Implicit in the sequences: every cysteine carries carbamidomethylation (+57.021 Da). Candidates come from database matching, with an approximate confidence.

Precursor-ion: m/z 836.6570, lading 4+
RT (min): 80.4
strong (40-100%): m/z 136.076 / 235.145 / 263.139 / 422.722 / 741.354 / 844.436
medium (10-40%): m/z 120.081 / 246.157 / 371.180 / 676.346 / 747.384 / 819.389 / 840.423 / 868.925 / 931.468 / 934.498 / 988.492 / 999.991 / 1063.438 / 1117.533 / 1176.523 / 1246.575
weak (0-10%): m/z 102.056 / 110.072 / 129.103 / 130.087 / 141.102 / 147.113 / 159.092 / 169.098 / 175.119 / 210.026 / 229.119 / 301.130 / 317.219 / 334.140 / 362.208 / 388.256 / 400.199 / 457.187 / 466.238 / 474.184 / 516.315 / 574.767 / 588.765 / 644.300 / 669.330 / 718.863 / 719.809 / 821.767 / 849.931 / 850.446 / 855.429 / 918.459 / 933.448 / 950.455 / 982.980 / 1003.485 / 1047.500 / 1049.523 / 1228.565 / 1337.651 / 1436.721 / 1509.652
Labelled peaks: 147.113 = y1 | 317.219 = y3 | 388.256 = y4 | 516.315 = y5 | 676.346 = y6 | 747.384 = y7 | 844.436 = y8 | 422.722 = y8^2 | 931.468 = y9 | 466.238 = y9^2 | 988.492 = y10 | 1117.533 = y11 | 1246.575 = y12 | 263.139 = b2 | 362.208 = b3 | 849.931 = b15^2 | 999.991 = b17^2 | 1049.523 = b18^2 | 129.103 = y1-18 | 130.087 = y1-17 | 1228.565 = y12-18 | 235.145 = a2 | 141.102 = internal PA-28 | 169.098 = internal PA | 229.119 = internal DI | 301.130 = internal WN | 400.199 = internal VWN | 457.187 = internal PACQ | 102.056 = E immonium | 110.072 = H immonium | 136.076 = Y immonium | 159.092 = W immonium
Putative peptide: VYVGDSDIYTVHHIVWNVEEGSPACQAGLK
Confidence in the match: confident, 99%
Formula: C149H223N39O47S
Intensity explained: 64%
From protein: Microtubule-associated serine/threonine-protein kinase 4 (MAST4, O15021)
Location: 1160-1189

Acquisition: Sample species: Homo sapiens. The sample: material: bladder tissue; method: LC-MS/MS, Q Exactive HF. Cleaved with trypsin. Fragmented by HCD.